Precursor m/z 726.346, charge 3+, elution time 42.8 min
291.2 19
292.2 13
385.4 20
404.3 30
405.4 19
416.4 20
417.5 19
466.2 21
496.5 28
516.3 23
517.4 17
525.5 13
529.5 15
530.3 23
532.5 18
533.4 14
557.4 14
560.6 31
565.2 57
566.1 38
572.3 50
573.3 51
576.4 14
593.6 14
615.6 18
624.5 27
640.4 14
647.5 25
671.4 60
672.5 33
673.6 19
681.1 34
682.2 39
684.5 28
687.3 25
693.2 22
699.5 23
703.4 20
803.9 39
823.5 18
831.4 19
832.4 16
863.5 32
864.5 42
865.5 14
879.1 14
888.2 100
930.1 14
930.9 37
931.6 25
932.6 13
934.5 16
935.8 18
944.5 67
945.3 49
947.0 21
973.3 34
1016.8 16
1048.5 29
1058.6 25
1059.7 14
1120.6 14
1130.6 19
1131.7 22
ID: [+42.0106]-MREIVC[+57.0215]VQAGQC[+57.0215]GNQIGSK, high
Modifications: acetylation on the N-terminus, carbamidomethylation on C6 and carbamidomethylation on C12; Explained intensity: 31%; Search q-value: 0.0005; Measured neutral mass: 2176.016 Da; Order not fixed by the main ion series: M1-I4, G13-N14, G17-K19
Ion assignments: 291.2 [y(3)]; 404.3 [y(4)]; 532.5 [y(5)]; 703.4 [y(7)]; 863.5 [y(8)]; 496.5 [y(9) 2+]; 1048.5 [y(10)]; 560.6 [y(11) 2+]; 624.5 [y(12) 2+]; 572.3 [b(4)]; 671.4 [b(5)]; 831.4 [b(6)]; 416.4 [b(6) 2+]; 1058.6 [b(8)]; 565.2 [b(9) 2+]; 823.5 [b(14) 2+]; 672.5 [b(5) iso1]; 1059.7 [b(8) iso1]

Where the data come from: Species of origin: Trypanosoma cruzi Dm28c. Sample conditions: strain: Dm28c; genotype: wild type. Proteolysis: trypsin. Acquisition instrument: LTQ Orbitrap XL ETD. The fragment scans are low resolution (about ±0.5 m/z).